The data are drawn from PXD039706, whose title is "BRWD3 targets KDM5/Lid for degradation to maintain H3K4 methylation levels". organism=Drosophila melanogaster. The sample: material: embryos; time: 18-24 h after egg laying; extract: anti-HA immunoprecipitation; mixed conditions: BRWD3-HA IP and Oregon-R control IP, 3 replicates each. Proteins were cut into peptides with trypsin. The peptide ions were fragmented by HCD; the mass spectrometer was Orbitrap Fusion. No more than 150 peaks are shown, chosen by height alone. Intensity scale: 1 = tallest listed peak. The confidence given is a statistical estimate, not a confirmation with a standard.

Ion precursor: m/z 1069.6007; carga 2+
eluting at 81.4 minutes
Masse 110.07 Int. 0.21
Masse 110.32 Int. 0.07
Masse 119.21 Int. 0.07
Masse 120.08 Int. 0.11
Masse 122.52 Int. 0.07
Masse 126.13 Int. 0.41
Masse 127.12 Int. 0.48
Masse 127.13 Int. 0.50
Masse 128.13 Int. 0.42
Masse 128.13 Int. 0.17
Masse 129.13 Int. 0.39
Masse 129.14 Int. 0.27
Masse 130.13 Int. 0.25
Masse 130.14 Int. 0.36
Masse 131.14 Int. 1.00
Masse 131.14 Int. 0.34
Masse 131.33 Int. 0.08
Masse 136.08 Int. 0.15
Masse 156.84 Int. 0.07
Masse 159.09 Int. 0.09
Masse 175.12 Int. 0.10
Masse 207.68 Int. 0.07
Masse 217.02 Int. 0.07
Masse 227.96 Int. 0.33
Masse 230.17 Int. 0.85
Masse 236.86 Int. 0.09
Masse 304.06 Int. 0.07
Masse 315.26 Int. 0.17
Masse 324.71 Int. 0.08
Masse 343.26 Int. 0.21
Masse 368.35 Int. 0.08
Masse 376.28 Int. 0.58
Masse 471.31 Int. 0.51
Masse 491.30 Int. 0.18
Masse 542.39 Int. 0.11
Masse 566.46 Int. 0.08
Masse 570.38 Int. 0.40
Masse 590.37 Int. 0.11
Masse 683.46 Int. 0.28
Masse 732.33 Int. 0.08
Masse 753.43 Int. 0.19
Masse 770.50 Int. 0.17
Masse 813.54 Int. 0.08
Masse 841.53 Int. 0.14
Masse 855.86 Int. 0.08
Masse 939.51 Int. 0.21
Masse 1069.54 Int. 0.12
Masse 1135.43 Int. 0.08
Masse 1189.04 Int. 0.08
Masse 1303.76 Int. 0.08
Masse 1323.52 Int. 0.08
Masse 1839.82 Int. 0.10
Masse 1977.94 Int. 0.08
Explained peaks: 126.13 is reporter | 127.12 is reporter | 127.13 is reporter | 128.13 is reporter | 128.13 is reporter | 129.13 is reporter | 129.14 is reporter | 130.13 is reporter | 130.14 is reporter | 131.14 is reporter | 131.14 is reporter | 136.08 is immonium Y | 159.09 is immonium W | 230.17 is intact tag | 315.26 is a1 | 343.26 is b1 | 376.28 is y1 | 471.31 is b2 | 491.30 is y2 | 542.39 is a3 | 570.38 is b3 | 590.37 is y3 | 683.46 is b4 | 753.43 is y4 | 770.50 is b5 | 813.54 is a6 | 841.53 is b6 | 939.51 is y5
Candidate sequences:
#1 (tmt)-LQVISAQTEWYVDK(tmt), 0.99
Modified residues: a TMT 6/10/11-plex tag on the N-terminus and a TMT 6/10/11-plex tag on K14
Elemental formula: C93[13C]8H158N20[15N]2O28
Intensity explained: 79%
Measured neutral mass: 2137.187 Da
Stretches of unproven order: Q7-E9